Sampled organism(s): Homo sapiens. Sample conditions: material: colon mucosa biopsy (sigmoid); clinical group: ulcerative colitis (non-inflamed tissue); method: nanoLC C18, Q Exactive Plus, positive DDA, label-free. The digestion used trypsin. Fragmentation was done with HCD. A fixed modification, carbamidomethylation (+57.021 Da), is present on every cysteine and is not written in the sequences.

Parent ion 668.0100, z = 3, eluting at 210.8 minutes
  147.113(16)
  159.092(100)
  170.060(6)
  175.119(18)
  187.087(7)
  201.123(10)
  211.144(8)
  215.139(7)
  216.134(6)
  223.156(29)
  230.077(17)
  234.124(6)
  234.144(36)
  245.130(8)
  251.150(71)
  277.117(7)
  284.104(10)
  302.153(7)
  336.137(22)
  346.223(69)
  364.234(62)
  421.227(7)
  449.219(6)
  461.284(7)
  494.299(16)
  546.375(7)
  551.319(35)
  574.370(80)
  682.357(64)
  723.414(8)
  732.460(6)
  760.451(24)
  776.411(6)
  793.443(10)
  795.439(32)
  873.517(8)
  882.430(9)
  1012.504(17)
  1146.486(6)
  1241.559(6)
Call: HLLPLWNDGCIMGFISK via the M+1 peak - fairly high, 90%
Chemical formula: C92H141N23O23S2 | Monoisotopic mass: 2000.0012 Da | Share of listed intensity explained: 86% | Bond coverage: 12 of 16 | Protein: Signal transducer and activator of transcription 1-alpha/beta (STAT1, P42224) | Taxon: Homo sapiens | Precursor neutral mass: 2001.008 Da (M+1 peak) | Residues the ladder does not order: H1-L2, N7-D8, G9-C10, F14-I15
Fragment ions:
ion	m/z
y1	147.113
y2	234.144
y4	494.299
y5	551.319
y6	682.357
y7	795.439
y9	1012.504
y11	1241.559
b2	251.150
b3	364.234
b4	461.284
b5	574.370
b6	760.451
y2-H2O	216.134
b3-H2O	346.223
a2	223.156
a5	546.375
internal IS	201.123
internal LP	211.144
internal ND	230.077
internal IM	245.130
internal IMG	302.153
internal MGF	336.137
internal IMGF	449.219
imm. W	159.092